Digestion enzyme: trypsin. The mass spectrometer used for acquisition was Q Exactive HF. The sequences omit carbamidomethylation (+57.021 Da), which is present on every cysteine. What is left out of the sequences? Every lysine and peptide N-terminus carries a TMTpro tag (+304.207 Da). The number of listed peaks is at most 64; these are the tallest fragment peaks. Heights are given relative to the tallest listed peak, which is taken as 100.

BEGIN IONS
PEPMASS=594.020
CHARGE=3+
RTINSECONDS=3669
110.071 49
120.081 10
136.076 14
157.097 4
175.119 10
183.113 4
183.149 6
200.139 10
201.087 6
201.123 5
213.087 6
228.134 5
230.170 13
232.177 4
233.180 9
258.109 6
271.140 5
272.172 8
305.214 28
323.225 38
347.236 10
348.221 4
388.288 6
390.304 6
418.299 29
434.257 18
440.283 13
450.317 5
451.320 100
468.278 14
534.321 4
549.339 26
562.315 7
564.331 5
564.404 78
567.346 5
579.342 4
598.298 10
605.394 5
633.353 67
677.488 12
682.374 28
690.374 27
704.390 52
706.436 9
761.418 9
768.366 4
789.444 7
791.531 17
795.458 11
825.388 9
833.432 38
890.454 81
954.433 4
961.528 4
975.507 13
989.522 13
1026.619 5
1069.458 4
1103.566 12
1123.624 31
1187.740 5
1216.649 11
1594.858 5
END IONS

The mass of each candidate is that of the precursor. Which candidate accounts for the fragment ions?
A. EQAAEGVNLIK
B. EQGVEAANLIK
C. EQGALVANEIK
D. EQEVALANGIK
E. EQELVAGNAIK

Candidate A.

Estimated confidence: very strong
Peak labels:
y1 451.32
b6 890.45
y2 564.40
b3 633.35
b4 704.39
b5 833.43
whole tag 305.21
b1 434.26
y4 791.53
b7 989.52
b8 1103.57
y3 677.49
b9 1216.65
int NL-CO 200.14
b2 562.32
int AE 201.09
int AEG 258.11
int QAA 271.14
int NL 228.13
a2 534.32
int GV 157.10
a7 961.53